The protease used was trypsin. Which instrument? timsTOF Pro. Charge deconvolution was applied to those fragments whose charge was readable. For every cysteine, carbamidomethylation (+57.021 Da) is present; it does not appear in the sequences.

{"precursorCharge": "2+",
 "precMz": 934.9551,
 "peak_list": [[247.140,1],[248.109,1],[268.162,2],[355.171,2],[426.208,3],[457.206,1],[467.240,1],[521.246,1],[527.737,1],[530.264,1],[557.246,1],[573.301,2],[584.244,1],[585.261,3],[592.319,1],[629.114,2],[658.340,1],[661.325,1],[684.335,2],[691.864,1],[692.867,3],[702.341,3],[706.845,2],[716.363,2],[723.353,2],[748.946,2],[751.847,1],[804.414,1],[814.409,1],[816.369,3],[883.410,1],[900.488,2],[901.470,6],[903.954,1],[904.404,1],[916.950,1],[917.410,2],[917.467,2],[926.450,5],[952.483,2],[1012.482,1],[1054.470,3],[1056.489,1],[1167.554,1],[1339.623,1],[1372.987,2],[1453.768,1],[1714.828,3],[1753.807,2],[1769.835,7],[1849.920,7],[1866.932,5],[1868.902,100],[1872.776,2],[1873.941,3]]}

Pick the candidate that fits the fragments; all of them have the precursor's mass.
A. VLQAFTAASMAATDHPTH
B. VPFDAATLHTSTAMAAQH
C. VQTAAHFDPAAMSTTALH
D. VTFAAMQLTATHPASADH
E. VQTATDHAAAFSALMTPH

Choice B, VPFDAATLHTSTAMAAQH.

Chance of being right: 0.99
Matched peaks: y3 (355.171) | y4 (426.208) | y10++ (527.737) | b5 (530.264) | y5 (557.246) | y13-H2O++ (661.325) | b7-H2O (684.335) | b7 (702.341) | y8 (816.369) | y9 (917.410) | b9 (952.483) | y10 (1054.470) | y11 (1167.554) | y13 (1339.623) | y17 (1769.835)